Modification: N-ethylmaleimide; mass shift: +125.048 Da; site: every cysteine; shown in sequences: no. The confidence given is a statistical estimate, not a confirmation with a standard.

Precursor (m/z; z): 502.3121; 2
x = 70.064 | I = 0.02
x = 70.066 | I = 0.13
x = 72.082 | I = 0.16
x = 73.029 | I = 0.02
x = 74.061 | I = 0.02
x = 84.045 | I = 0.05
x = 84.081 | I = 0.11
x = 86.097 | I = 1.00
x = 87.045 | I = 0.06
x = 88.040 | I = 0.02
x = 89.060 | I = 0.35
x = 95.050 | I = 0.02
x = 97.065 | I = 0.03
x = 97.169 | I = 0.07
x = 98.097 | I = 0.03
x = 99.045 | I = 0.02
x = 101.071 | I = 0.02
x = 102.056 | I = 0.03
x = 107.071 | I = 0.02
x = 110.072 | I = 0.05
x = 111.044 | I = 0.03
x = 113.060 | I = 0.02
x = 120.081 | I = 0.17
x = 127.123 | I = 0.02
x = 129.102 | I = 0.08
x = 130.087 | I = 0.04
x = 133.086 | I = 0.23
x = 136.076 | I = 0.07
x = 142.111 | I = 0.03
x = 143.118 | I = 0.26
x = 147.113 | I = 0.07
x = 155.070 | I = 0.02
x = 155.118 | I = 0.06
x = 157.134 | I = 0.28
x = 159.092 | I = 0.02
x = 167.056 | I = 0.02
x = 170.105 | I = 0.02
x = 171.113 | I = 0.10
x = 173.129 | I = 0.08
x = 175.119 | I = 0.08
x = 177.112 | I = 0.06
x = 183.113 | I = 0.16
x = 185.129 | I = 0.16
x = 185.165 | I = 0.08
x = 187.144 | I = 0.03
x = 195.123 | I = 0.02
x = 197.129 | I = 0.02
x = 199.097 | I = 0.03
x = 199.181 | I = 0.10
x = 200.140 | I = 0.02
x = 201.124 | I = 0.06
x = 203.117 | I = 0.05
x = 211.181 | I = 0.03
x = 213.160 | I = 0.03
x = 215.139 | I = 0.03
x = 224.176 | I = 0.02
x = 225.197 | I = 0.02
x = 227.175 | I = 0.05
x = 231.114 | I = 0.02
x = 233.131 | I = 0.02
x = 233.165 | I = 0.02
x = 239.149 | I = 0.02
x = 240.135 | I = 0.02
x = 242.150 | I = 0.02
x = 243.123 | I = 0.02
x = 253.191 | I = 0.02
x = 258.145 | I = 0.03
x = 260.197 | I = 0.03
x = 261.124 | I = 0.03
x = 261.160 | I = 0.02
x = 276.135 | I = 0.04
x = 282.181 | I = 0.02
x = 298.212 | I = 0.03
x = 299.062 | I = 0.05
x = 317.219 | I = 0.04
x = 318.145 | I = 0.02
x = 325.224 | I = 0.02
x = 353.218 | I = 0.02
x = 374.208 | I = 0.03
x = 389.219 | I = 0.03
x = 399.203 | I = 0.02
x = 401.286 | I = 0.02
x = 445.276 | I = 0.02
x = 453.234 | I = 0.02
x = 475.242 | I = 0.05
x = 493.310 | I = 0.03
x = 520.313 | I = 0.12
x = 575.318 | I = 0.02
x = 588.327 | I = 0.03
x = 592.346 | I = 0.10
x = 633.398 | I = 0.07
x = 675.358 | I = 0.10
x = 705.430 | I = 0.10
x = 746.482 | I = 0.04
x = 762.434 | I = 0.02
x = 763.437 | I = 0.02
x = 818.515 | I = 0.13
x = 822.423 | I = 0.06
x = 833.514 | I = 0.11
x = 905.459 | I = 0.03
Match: GLSILPYIK
Est. probability: 99%
Alternative assignments: nothing close
Modifications: none
Formula: C49H82N10O12
Theoretical neutral mass: 1002.6114 Da
Matched intensity: 36%
Bonds covered: 6 of 8
Neutral mass: 1002.610 Da
Residues the ladder does not order: G1-L2, P6-Y7
Fragment matches: 86.10 imm. L/I | 143.12 a2 | 70.07 imm. P | 520.31 y4 | 84.08 imm. K-NH3 | 833.51 y7 | 171.11 b2 | 129.10 y1-H2O | 136.08 imm. Y | 633.40 y5 | 147.11 y1 | 130.09 y1-NH3 | 746.48 y6 | 260.20 y2 | 258.15 b3 | 493.31 prec-H2O^2+ | 374.21 int(LPY) | 240.14 b3-H2O | 353.22 b4-H2O

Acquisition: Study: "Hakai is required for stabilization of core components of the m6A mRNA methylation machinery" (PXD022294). Sample species: Drosophila melanogaster. Conditions of this sample: strain: S2R+; material: cells; genotype: control knockdown (lacZ dsRNA). Protease for the digest: trypsin. The spectra come from Q Exactive Plus, and fragmentation was by HCD.